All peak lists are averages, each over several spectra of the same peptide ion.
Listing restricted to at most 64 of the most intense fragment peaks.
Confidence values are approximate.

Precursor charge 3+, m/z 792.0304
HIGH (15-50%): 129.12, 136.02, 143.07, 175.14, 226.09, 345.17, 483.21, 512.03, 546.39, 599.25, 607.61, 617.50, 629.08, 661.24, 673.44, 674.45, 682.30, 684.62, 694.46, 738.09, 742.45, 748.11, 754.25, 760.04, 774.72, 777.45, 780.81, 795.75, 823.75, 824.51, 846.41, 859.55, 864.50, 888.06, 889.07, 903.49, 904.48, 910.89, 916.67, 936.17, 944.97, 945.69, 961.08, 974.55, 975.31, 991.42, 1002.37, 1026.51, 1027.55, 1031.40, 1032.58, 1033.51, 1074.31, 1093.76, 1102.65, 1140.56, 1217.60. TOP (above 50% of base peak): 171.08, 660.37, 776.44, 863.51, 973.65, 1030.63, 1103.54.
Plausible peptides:
1. VAGSGGGGGGAGDEGAGKEGWGGSNLGR (prob. 0.99)
Modifications: none | Share of listed intensity explained: 42% | Bonds covered: 22 of 27
What each peak is: y22++ = 973.65, b2 = 171.08, y24++ = 1030.63, y7 = 660.37, y20++ = 916.67, y9 = 903.49, y15++ = 738.09, y23++ = 1002.37, y19++ = 888.06, y21++ = 944.97, a2 = 143.07, y26++ = 1102.65, y10 = 1032.58, y5 = 546.39, y25++ = 1074.31, y18++ = 859.55, y14++ = 673.44, y1 = 175.14, y3 = 345.17, y12 = 1217.60, y21-H2O++ = 936.17, y8 = 846.41, y9 isotope = 904.48, y17++ = 823.75, b17++ = 607.61, y16++ = 795.75

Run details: The sample material stems from Zea mays. The technique used to fragment the peptides was HCD. Fragment tolerance: 0.5 m/z.